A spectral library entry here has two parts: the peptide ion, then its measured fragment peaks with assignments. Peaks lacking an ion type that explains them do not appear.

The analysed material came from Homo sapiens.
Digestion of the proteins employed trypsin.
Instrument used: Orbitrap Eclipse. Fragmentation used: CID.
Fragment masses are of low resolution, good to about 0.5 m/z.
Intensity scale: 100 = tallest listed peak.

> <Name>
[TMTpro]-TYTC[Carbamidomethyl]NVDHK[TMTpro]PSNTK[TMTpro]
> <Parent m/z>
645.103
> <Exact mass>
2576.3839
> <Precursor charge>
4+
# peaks
- [451.3, 15] (y1)
- [474.0, 11] (y7^3+)
- [552.3, 3] (y2)
- [569.3, 2] (b2)
- [576.8, 100] (b9^3+)
- [666.3, 3] (y3)
- [670.3, 3] (b3)
- [710.5, 8] (y7^2+)
- [753.4, 3] (y4)
- [767.8, 8] (y8^2+)
- [808.6, 26] (y9-H2O^2+)
- [850.4, 47] (y5)
- [851.4, 22] (y5 M+1)
- [864.6, 9] (b9^2+)
- [944.4, 3] (b5)
- [1043.5, 2] (b6)
- [1158.5, 9] (b7)
- [1159.4, 5] (b7 M+1)
How sure: 0.99

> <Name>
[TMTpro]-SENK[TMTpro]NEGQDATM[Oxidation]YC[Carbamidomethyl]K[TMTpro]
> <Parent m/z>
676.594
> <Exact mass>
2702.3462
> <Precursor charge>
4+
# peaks
- [306.2, 13] (y2^2+)
- [387.8, 34] (y3^2+)
- [451.3, 76] (y1)
- [452.3, 10] (y1 M+1)
- [461.2, 32] (y4^2+)
- [511.7, 28] (y5^2+)
- [534.2, 11] (b4^2+)
- [604.9, 12] (y7^2+)
- [611.3, 78] (y2)
- [612.4, 23] (y2 M+1)
- [656.0, 68] (b6^2+)
- [748.4, 31] (b8^2+)
- [774.3, 49] (y3)
- [775.4, 19] (y3 M+1)
- [841.5, 82] (b10^2+)
- [883.1, 23] (b11-H2O^2+)
- [891.8, 37] (b11^2+)
- [921.4, 11] (y4)
- [956.6, 10] (b12-H2O^2+)
- [965.5, 100] (b12^2+)
- [1047.1, 25] (b13^2+)
How sure: 0.99

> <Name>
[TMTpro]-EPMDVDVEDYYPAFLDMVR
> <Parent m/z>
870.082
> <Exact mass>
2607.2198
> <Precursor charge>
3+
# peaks
- [434.3, 14] (b1)
- [520.3, 10] (y4)
- [546.0, 32] (b7^2+)
- [556.5, 17] (y9^2+)
- [633.4, 10] (y5)
- [749.6, 100] (b10^2+)
- [777.3, 16] (b4)
- [780.5, 13] (y6)
- [831.1, 90] (b11^2+)
- [948.5, 82] (y8)
- [988.7, 13] (b14^2+)
- [991.5, 12] (b6)
- [1090.4, 13] (b7)
- [1111.5, 31] (y9)
- [1217.8, 9] (b18^2+)
- [1334.6, 9] (b9)
How sure: 0.99

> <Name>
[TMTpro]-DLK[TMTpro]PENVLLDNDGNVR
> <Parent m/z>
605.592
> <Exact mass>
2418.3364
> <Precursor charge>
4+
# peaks
- [445.3, 14] (y4)
- [451.6, 22] (y8^2+)
- [483.4, 64] (b3^2+)
- [505.4, 4] (a2)
- [508.3, 34] (y9^2+)
- [560.3, 10] (y5)
- [653.5, 36] (b6^2+)
- [674.4, 20] (y6)
- [675.3, 5] (y6 M+1)
- [703.0, 100] (b7^2+)
- [728.0, 5] (y13^2+)
- [759.6, 80] (b8^2+)
- [772.3, 14] (y7-NH3)
- [773.4, 4] (y7-NH3 M+1)
- [789.3, 42] (y7)
- [790.3, 18] (y7 M+1)
- [816.1, 11] (b9^2+)
- [885.4, 16] (y8-NH3)
- [886.4, 6] (y8-NH3 M+1)
- [902.4, 39] (y8)
- [903.4, 15] (y8 M+1)
- [1015.5, 10] (y9)
How sure: 0.99